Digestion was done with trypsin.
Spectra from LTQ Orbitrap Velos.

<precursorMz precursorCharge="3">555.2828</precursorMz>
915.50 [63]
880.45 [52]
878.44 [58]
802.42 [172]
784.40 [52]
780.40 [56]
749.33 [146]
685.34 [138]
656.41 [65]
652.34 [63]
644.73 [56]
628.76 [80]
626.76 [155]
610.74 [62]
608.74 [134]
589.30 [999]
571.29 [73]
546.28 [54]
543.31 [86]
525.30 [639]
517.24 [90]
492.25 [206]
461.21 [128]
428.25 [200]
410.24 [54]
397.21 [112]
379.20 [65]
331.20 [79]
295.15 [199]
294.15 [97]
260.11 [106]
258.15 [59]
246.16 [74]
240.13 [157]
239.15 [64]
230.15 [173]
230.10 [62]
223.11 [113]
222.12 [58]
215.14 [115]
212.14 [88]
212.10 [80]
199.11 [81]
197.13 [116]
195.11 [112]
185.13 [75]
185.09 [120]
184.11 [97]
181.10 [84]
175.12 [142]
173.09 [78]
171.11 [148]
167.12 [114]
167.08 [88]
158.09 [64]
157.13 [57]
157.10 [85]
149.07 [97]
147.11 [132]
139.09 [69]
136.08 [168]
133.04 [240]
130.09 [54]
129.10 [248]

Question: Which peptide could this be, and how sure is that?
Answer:
1. MQKEITALC(+57.02)PPTM(+15.99)K (prob. 0.99)

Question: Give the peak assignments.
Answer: y5 at 589.30, y5-CH4SO at 525.30, y1-H2O at 129.10, imm(C(cam)) at 133.04, y4 at 492.25, y4-CH4SO at 428.25, y5(2+) at 295.15, y2-CH4SO at 230.15, b7 at 802.42, y6 at 749.33, y6-CH4SO at 685.34, y1 at 147.11, b2 at 260.11, y2 at 294.15, b4 at 517.24, y3-CH4SO at 331.20, y5-H2O at 571.29, b8 at 915.50, y1-NH3 at 130.09, b7-H2O at 784.40

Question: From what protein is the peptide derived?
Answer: Actin beta/gamma 1 (MGAL_10B046341, A0A8B6ERS1), residues 314 to 327.

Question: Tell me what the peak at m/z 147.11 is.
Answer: For m/z 147.11, the assignment is y1: the last residue (K), charge 1+.

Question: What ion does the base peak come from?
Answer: The identity of the m/z 589.30 peak is y5: the last 5 residues (PPTMK), charge 1+.

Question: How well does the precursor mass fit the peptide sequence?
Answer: The error is +7.4 ppm, given a calculated m/z of 555.2787.